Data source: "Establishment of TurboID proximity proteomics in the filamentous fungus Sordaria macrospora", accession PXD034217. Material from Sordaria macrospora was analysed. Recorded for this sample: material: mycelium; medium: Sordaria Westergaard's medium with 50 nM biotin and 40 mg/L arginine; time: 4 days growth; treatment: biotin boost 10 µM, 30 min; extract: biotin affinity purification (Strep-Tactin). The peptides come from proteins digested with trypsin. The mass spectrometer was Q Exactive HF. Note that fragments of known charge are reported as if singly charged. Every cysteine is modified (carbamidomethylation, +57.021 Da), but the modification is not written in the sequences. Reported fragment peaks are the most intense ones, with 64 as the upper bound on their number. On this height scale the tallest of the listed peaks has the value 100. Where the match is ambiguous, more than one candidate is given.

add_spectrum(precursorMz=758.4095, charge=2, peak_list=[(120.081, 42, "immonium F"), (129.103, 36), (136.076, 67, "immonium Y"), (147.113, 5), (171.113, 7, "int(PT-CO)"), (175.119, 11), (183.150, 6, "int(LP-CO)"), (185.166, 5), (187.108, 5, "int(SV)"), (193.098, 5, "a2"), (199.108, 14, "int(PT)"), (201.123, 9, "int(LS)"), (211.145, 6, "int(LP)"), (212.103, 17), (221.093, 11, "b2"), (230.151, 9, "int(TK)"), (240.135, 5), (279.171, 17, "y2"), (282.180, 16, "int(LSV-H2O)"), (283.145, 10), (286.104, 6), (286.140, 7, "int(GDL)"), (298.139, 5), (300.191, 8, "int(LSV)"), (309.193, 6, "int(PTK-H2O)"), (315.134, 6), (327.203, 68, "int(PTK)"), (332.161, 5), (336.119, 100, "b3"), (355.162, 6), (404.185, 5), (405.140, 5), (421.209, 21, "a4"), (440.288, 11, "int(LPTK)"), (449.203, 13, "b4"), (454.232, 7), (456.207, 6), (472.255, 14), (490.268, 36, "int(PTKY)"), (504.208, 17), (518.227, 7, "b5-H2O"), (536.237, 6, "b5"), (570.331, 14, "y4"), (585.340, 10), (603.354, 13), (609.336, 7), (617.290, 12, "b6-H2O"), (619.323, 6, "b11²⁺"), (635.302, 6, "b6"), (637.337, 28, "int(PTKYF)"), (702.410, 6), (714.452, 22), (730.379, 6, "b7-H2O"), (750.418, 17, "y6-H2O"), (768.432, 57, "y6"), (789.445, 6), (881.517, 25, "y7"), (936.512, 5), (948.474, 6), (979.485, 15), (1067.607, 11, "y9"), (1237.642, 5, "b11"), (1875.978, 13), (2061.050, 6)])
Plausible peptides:
* YGDLSVLPTKYFL: 99%
Modifications: none
Molecular formula: C74H110N14O20
Theoretical neutral mass: 1514.8021 Da
Explained intensity: 71%
Bonds covered: 8 of 12
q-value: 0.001
Source protein: Pyruvate carboxylase (SMACR_05967, A0A8S8ZUM7)
Precursor neutral mass: 1514.804 Da
Stretches of unproven order: Y1-G2, P8-T9, K10-Y11, F12-L13